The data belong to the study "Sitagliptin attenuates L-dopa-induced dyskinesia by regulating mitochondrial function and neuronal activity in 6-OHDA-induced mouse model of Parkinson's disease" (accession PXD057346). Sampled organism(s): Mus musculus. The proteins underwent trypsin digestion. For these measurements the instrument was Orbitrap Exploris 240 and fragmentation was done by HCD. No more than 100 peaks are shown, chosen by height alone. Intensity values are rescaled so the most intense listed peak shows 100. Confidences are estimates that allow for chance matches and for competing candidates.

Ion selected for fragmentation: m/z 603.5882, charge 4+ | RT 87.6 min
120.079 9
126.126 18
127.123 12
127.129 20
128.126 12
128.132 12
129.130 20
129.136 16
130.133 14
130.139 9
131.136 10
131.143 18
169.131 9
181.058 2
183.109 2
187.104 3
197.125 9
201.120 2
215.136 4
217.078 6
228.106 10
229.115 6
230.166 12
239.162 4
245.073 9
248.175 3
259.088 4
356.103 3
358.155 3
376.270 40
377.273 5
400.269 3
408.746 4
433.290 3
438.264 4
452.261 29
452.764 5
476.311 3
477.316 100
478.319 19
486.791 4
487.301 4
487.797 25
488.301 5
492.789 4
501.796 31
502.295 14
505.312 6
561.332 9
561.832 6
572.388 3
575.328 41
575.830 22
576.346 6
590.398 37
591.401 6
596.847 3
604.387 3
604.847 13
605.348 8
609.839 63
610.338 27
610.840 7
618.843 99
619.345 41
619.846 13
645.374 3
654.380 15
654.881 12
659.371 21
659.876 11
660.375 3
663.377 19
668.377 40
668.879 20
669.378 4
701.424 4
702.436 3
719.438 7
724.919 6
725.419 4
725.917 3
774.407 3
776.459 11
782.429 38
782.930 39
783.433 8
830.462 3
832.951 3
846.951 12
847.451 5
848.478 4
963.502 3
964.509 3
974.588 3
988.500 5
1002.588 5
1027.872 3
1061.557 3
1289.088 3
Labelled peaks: 120.079 is immonium F, 126.126 is reporter, 127.123 is reporter, 127.129 is reporter, 128.126 is reporter, 128.132 is reporter, 129.130 is reporter, 129.136 is reporter, 130.133 is reporter, 130.139 is reporter, 131.136 is reporter, 131.143 is reporter, 187.104 is internal SV, 197.125 is internal IT-H2O, 201.120 is internal LD-CO, 215.136 is internal IT, 217.078 is internal DE-CO, 229.115 is internal LD, 230.166 is cleaved tag, 239.162 is y2 2+, 245.073 is internal DE, 259.088 is internal EE, 358.155 is internal LDE, 376.270 is y1, 377.273 is y1 isotope, 408.746 is b3 2+, 452.261 is b4 2+, 452.764 is b4 2+ isotope, 477.316 is y2, 478.319 is y2 isotope, 492.789 is b5-H2O 2+, 501.796 is b5 2+, 502.295 is b5 2+ isotope, 572.388 is y3-H2O, 575.328 is b6 2+, 575.830 is b6 2+ isotope, 590.398 is y3, 591.401 is y3 isotope, 609.839 is b7-H2O 2+, 610.338 is b7-H2O 2+ isotope, 610.840 is b7-H2O 2+ 2nd isotope, 618.843 is b7 2+, 619.345 is b7 2+ isotope, 619.846 is b7 2+ 2nd isotope, 659.371 is b8-H2O 2+, 659.876 is b8-H2O 2+ isotope, 660.375 is b8-H2O 2+ 2nd isotope, 668.377 is b8 2+, 668.879 is b8 2+ isotope, 669.378 is b8 2+ 2nd isotope, 701.424 is y4-H2O, 719.438 is y4, 724.919 is b9 2+, 725.419 is b9 2+ isotope, 725.917 is b9 2+ 2nd isotope, 782.429 is b10 2+, 782.930 is b10 2+ isotope, 783.433 is b10 2+ 2nd isotope, 830.462 is y5-H2O, 846.951 is b11 2+, 847.451 is b11 2+ isotope, 848.478 is y5, 963.502 is y6, 964.509 is y6 isotope, 974.588 is a5, 1002.588 is b5
Possible identities:
* (+229.16)-DK(+229.16)NSVFSVLDEEITK(+229.16) (0.99)
Modified residues: a TMT 6/10/11-plex tag on the N-terminus, a TMT 6/10/11-plex tag on K2 and a TMT 6/10/11-plex tag on K15
Chemical formula: C99[13C]12H182N21[15N]3O34
Error: -13.5 ppm
Explained intensity: 83%
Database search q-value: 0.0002
Protein match: Microtubule-actin cross-linking factor 1, isoforms 1/2/3/4 (Macf1, Q9QXZ0)
Location: 1209-1223
Species: Mus musculus
Precursor neutral mass: 2410.324 Da